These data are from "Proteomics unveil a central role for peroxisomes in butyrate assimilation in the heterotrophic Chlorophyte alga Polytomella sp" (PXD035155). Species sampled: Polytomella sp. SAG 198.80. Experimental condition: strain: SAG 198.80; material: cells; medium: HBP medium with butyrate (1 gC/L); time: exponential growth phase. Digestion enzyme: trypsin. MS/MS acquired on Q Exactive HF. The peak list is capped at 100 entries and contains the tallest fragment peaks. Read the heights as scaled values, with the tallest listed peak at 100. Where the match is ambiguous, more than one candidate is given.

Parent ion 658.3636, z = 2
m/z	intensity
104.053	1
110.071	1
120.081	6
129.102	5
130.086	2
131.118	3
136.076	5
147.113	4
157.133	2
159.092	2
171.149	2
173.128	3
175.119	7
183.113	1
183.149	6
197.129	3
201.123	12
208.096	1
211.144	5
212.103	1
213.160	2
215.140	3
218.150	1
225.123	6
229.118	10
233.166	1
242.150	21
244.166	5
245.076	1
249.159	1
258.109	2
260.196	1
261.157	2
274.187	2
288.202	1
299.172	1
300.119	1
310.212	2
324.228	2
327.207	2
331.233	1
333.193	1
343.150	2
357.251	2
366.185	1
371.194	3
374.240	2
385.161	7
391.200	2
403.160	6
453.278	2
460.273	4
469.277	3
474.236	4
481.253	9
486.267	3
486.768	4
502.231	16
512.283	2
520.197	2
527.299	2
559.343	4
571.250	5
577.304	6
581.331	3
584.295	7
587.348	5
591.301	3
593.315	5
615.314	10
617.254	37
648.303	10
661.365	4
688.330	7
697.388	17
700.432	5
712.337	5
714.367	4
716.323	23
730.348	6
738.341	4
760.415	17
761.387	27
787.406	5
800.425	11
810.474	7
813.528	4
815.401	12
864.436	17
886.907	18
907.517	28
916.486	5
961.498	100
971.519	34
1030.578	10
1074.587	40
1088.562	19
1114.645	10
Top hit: IQLPSW[Dioxidation]VDVVK 85% or none of these 15%
Chemical formula: C61H98N14O18
Precursor mass error: -4.3 ppm
Cleavages seen: 6 of 10
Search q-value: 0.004
From protein: Small ribosomal subunit protein eS19 (PPAR00522_LOCUS6168, A0A7S0UYS0)
Residues the ladder does not order: I1-Q2, S5-W6, D8-V10
Ion assignments: 129.102 (y1-H2O); 130.086 (y1-NH3); 147.113 (y1); 159.092 (immonium W); 225.123 (b2-NH3); 242.150 (b2); 403.160 (PSW[Dioxidation] internal); 460.273 (y4); 481.253 (y8++); 502.231 (PSW[Dioxidation]V internal); 559.343 (y5); 593.315 (y10-NH3++); 617.254 (PSW[Dioxidation]VD internal); 716.323 (PSW[Dioxidation]VDV internal); 864.436 (y7); 961.498 (y8); 1074.587 (y9)